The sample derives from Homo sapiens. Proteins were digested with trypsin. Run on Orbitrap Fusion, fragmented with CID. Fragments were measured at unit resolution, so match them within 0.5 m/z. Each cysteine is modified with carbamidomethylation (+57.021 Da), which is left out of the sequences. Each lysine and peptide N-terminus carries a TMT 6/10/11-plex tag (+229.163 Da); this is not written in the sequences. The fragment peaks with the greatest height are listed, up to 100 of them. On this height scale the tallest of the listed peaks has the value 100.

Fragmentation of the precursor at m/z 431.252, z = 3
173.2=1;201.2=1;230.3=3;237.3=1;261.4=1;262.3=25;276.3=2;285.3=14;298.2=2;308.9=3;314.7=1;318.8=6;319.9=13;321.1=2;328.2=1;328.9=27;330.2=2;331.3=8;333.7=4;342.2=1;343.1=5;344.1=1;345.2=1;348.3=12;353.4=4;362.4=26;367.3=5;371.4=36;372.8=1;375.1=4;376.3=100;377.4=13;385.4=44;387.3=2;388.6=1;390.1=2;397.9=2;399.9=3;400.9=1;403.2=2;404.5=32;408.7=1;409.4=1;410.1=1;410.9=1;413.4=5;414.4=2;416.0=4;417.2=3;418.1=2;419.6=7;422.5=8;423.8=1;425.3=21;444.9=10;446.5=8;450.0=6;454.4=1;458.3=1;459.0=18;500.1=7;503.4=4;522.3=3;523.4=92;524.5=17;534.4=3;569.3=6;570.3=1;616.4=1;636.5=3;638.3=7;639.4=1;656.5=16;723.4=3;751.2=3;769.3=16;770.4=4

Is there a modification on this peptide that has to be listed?
No reportable modification.

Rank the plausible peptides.
1. HSDSLFK [99%]

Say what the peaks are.
262.3 = y2(2+); 285.3 = b3(2+); 319.9 = b4-H2O(2+); 328.9 = b4(2+); 362.4 = y4(2+); 367.3 = b1; 376.3 = y1; 377.4 = y1+i; 385.4 = b5(2+); 425.3 = precursor-H2O(3+); 459.0 = b6(2+); 523.4 = y2; 524.5 = y2+i; 569.3 = b3; 570.3 = b3+i; 636.5 = y3; 638.3 = b4-H2O; 639.4 = b4-H2O+i; 656.5 = b4; 723.4 = y4; 769.3 = b5; 770.4 = b5+i

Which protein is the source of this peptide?
Syndecan-2 (SDC2, P34741), residues 135 to 141.

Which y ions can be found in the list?
y1, y2, y3 and y4.